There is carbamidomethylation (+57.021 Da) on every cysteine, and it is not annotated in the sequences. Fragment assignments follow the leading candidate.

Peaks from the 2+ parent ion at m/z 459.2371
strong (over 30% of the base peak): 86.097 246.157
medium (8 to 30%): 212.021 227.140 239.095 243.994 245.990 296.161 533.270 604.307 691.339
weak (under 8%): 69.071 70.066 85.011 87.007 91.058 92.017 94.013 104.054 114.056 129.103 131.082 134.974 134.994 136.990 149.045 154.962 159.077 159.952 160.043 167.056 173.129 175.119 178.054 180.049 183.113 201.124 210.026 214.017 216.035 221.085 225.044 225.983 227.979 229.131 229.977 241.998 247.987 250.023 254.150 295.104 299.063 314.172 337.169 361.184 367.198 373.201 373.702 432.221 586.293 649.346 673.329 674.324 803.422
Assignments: 175.119 = y1 | 246.157 = y2 | 361.184 = y3 | 432.221 = y4 | 533.270 = y5 | 604.307 = y6 | 691.339 = y7 | 114.056 = b1 | 227.140 = b2 | 314.172 = b3 | 229.131 = y2-17 | 586.293 = y6-18 | 673.329 = y7-18 | 337.169 = y7-18^2 | 296.161 = b3-18 | 367.198 = b4-18 | 131.082 = int SA-28 | 159.077 = int SA | 173.129 = int IS-28 | 183.113 = int IS-18 | 201.124 = int IS | 86.097 = imm L/I
Match: [+42.0106]-AISATADAR
Certainty: 99%
PTMs: acetylation on the N-terminus | Elemental formula: C37H64N12O15 | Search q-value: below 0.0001 | Order not fixed by the main ion series: none

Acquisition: The protease here was trypsin. Acquisition instrument: Q Exactive.